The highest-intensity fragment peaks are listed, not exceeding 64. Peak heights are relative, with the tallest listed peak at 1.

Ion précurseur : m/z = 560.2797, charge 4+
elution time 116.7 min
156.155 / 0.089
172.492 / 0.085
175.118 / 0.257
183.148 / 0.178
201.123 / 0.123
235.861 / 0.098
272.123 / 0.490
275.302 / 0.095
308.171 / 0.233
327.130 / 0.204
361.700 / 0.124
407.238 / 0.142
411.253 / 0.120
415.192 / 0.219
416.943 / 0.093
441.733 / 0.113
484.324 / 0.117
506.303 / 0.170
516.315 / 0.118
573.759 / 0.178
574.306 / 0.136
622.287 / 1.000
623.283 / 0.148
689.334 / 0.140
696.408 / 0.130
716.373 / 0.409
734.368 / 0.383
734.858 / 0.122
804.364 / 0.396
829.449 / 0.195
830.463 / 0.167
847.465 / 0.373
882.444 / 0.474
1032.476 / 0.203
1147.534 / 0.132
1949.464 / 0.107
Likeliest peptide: VAHVVNFDLPNDIDDYVHR (very strong, 99%)
Molecular formula: C100H148N28O31
Matched intensity: 50%
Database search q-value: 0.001
Order not shown by the fragments: V1-H3, N6-D8, D12-I13, Y16-H18
Explained peaks: 175.118 is y1, 308.171 is b3, 327.130 is int PND, 407.238 is b4, 415.192 is y10^3, 441.733 is b8^2, 506.303 is b5, 573.759 is y9^2, 574.306 is y4, 622.287 is y10^2, 689.334 is y5, 804.364 is y6, 882.444 is b8, 1032.476 is y8

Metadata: Origin (species): Arabidopsis thaliana. Cleaved with trypsin.